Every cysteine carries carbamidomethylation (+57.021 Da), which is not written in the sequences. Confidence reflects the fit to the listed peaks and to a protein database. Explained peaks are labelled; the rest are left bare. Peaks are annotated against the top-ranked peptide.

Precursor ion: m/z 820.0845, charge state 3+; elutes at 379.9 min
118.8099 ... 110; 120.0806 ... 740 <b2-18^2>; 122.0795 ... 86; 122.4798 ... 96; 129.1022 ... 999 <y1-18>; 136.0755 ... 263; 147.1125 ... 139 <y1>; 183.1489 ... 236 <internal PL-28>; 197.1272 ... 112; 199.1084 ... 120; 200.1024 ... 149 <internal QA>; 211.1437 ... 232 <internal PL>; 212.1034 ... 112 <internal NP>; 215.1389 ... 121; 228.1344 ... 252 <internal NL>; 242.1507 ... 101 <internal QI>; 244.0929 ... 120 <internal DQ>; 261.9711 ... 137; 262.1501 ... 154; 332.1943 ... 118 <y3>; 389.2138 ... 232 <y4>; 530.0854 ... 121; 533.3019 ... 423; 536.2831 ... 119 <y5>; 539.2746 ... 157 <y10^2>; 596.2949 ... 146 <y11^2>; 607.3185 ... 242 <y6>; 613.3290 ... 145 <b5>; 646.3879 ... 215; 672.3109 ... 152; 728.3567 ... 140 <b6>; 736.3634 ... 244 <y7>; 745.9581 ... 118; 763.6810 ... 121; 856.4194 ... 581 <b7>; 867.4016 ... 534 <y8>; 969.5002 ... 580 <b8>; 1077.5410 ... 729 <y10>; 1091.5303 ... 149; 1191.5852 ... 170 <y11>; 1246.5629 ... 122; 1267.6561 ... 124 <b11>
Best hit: KQNLEDQIVQANPLMEAFGNAK - 99%
Modified residues: none
Elemental formula: C106H172N30O35S
Calculated monoisotopic mass: 2457.2322 Da
Explained intensity: 74%
Protein match: Myosin motor domain-containing protein (TRIADDRAFT_20764, B3RQ46)
Residues: 197-218
Order not shown by the fragments: K1-E5, V9-A11, P13-L14, N20-A21

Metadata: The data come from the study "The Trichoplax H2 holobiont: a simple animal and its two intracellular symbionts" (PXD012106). Sample source (organism): Trichoplax sp. H2. Experimental condition: material: whole animals. Proteins were cut into peptides with trypsin. Data were collected with HCD fragmentation on Q Exactive.